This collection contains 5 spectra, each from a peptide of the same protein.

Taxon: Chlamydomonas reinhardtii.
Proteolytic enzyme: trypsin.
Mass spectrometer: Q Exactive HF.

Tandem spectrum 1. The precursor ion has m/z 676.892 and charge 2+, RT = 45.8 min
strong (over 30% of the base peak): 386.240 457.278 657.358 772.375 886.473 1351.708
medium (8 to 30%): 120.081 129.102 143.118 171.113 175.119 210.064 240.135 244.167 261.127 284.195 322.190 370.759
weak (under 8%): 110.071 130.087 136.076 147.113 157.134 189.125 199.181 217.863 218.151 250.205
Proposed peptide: AVLLALDAEAPAAK
P(correct): 99%
Other possibilities: n/a
Peak annotations: y1-H2O (129.102), y1-NH3 (130.087), a2 (143.118), y1 (147.113), b2 (171.113), y2 (218.151), int APA (240.135), b3 (284.195), y4 (386.240), y5 (457.278), y7 (657.358)

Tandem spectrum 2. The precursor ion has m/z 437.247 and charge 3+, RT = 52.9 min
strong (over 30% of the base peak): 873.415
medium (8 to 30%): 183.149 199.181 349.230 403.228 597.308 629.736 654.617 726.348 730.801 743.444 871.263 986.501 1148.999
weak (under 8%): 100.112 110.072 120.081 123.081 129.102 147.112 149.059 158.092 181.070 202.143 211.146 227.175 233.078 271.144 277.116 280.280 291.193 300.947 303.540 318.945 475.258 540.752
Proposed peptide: LLPLFEGHLDR
P(correct): 99%
Other possibilities: n/a
Peak annotations: Imm-H (110.072), Imm-F (120.081), y1-NH3 (158.092), a2 (199.181), b2 (227.175), int FE (277.116), y3 (403.228), y5 (597.308), y6 (726.348), y7 (873.415), y8 (986.501)

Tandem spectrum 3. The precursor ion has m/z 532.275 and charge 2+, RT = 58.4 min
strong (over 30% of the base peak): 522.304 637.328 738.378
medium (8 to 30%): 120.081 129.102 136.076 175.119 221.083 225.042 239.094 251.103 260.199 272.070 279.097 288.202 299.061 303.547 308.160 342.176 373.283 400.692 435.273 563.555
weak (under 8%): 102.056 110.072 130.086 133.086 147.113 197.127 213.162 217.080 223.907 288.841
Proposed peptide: [-17.0265]-QTLTDSFLR
P(correct): 99%
Other possibilities: n/a
Peak annotations: Imm-F (120.081), y1 (175.119), int TD (217.080), y2 (288.202), b3-H2O (308.160), y3 (435.273), y4 (522.304), y5 (637.328), y6 (738.378)

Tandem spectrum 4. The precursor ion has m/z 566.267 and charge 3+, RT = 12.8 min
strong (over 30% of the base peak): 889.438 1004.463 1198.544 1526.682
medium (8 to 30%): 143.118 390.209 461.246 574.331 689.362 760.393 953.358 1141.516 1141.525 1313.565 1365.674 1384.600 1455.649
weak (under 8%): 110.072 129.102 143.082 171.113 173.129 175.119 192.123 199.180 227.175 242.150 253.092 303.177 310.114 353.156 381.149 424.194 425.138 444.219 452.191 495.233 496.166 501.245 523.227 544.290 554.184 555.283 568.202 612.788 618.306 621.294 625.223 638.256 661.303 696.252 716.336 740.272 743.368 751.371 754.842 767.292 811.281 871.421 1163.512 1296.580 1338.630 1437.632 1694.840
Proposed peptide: AVAAADGHDEADLASAGR
P(correct): 99%
Other possibilities: n/a
Peak annotations: Imm-H (110.072), int AA (143.082), a2 (143.118), b2 (171.113), y1 (175.119), b3 (242.150), int HD (253.092), y3 (303.177), int DGH (310.114), int ADGH (381.149), y4 (390.209), int DGHD (425.138), y5-NH3 (444.219), y5 (461.246), y6 (574.331), y7 (689.362), y8-NH3 (743.368), y16-H2O^2 (754.842), y8 (760.393), y9-H2O (871.421), y9 (889.438), y10 (1004.463), y11 (1141.525), y12 (1198.544), y13 (1313.565), y14 (1384.600), y15-H2O (1437.632), y15 (1455.649), y16 (1526.682)

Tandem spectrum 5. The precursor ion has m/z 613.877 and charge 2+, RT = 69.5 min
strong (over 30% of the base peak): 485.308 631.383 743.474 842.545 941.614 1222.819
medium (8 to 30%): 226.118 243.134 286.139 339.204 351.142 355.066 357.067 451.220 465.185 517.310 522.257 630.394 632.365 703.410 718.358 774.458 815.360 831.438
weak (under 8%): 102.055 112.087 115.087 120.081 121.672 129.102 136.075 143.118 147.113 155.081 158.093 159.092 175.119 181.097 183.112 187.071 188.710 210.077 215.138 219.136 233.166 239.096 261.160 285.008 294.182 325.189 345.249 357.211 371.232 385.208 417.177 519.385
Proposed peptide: EGVVVLLGTIAR
P(correct): 98%
Other possibilities: n/a
Peak annotations: a1 (102.055), Imm-R-NH3 (112.087), y1-NH3 (158.093), y1 (175.119), b2 (187.071), b3 (286.139), a4 (357.211), b4 (385.208), y5 (517.310), y6 (630.394), y7 (743.474), y8 (842.545), y9 (941.614)

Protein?
TOG domain-containing protein (CHLRE_01g015600v5, A0A2K3E5R0).